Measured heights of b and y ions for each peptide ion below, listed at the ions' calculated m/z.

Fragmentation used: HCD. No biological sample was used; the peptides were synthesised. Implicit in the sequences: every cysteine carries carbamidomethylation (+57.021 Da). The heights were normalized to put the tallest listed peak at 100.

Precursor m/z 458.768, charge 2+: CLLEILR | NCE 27
175.119 6 y1
274.122 29 b2
288.203 6 y2
322.211 1 y5²⁺
378.753 1 y6²⁺
387.206 7 b3
401.287 14 y3
516.249 3 b4
530.330 37 y4
629.333 1 b5
643.414 100 y5
756.498 10 y6

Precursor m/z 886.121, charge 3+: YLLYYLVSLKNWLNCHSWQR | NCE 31
277.155 100 b2
390.239 36 b3
553.302 10 b4
576.289 10 y4
716.365 13 b5
821.407 14 y12²⁺
864.923 36 y13²⁺
873.378 13 y6
914.457 39 y14²⁺
970.999 48 y15²⁺
972.508 9 b15²⁺
987.421 12 y7
1052.531 55 y16²⁺
1100.505 10 y8
1134.063 42 y17²⁺
1190.605 37 y18²⁺
1400.628 21 y10
1528.723 16 y11

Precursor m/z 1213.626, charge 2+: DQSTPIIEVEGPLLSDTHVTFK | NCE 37
147.113 18 y1
244.093 100 b2
294.181 21 y2
331.125 14 b3
395.229 16 y3
432.173 15 b4
494.297 13 y4
631.356 28 y5
732.404 43 y6
934.463 23 y8
1047.547 17 y9
1257.684 19 y11
1314.705 41 y12
1443.748 17 y13
1542.816 18 y14
1671.859 16 y15